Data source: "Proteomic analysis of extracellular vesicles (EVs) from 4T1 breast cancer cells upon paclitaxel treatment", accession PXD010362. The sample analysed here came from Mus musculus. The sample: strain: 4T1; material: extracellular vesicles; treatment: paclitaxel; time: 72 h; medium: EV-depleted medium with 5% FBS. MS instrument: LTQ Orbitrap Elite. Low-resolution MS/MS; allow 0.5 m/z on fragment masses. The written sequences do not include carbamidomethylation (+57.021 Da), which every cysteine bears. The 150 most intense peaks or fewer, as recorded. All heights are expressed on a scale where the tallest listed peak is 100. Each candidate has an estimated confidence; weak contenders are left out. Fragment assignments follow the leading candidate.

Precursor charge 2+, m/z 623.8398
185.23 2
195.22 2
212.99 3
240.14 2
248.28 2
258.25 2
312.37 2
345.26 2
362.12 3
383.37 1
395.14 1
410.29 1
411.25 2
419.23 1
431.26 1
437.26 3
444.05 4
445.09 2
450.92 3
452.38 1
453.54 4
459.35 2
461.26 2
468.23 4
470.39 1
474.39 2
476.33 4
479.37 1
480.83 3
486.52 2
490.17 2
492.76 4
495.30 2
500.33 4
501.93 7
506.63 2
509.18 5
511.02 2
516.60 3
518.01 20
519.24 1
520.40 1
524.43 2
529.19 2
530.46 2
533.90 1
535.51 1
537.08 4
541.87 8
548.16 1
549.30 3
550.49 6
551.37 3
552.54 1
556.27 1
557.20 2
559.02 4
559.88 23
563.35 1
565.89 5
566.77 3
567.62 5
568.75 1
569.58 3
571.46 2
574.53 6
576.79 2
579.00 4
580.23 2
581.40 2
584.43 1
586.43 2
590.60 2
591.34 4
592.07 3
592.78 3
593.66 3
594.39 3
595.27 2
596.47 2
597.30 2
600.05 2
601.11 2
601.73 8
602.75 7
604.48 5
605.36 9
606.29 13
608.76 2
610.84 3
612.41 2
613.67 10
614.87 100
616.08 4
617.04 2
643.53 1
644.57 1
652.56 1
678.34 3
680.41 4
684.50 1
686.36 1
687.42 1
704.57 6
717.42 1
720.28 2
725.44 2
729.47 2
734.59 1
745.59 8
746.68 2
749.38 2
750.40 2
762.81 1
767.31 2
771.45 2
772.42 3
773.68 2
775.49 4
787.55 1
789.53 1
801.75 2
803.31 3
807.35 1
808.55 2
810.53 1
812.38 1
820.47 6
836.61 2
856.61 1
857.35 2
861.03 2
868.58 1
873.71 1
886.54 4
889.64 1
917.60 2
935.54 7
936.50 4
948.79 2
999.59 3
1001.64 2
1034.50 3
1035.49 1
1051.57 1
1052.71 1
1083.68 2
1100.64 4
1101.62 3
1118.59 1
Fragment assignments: 411.25 -> y3, 518.01 -> y8++, 541.87 -> b9-H2O++, 550.49 -> y4-NH3, 567.62 -> y4, 568.75 -> y4 isotope, 614.87 -> parent-H2O++, 680.41 -> b6, 704.57 -> y5, 775.49 -> y6, 935.54 -> y7, 936.50 -> y7 isotope, 999.59 -> b8, 1083.68 -> b9-NH3, 1100.64 -> b9, 1101.62 -> b9 isotope
Proposed peptide: VLVCAHRYTK
Confidence: 0.99
PTMs: only the fixed ones | Molecular formula: C55H91N17O14S | Theoretical neutral mass: 1245.6652 Da | Precursor error: -0.1 ppm | Share of listed intensity explained: 33% | Taxon: Mus musculus | Residues the ladder does not order: V1-L2